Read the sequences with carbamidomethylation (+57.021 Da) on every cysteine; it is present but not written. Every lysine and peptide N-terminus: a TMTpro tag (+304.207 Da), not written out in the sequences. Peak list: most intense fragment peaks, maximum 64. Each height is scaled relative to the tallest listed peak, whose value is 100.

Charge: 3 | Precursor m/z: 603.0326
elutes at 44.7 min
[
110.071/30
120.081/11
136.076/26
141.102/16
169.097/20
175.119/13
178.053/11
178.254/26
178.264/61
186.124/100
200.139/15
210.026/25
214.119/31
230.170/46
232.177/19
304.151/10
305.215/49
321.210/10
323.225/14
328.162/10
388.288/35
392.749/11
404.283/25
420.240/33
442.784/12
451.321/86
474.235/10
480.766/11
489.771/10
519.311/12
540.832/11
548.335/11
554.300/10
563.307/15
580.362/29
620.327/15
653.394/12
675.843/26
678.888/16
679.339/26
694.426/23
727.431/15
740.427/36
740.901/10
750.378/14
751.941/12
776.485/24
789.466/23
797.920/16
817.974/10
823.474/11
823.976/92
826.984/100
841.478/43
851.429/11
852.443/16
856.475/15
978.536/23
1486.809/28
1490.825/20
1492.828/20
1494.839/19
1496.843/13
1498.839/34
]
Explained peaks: {"y1 +K": 451.321, "y2 +E": 580.362, "y3 +F": 727.431, "y4 +E": 856.475, "y6^2+ +VK": 694.426, "b1 +D": 420.240, "b2 +V": 519.311, "b4^2+ +KE": 540.832, "b6^2+ +FE": 678.888, "imm(F)": 120.081, "intact tag": 305.215}
Ranked matches:
1. DVKEFEK [0.99]
PTMs: only the fixed ones | Chemical formula: C64[13C]21H138N12[15N]6O23 | Precursor error: +2.8 ppm | Matched intensity: 19% | Bonds covered: 6 of 6 | Measured neutral mass: 1806.076 Da

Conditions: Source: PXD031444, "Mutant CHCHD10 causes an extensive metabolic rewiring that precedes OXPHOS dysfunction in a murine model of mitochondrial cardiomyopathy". The biological material was derived from Mus musculus. Conditions of this sample: material: heart. For digestion, trypsin was used. Instrument: Orbitrap Fusion Lumos; fragmentation: HCD.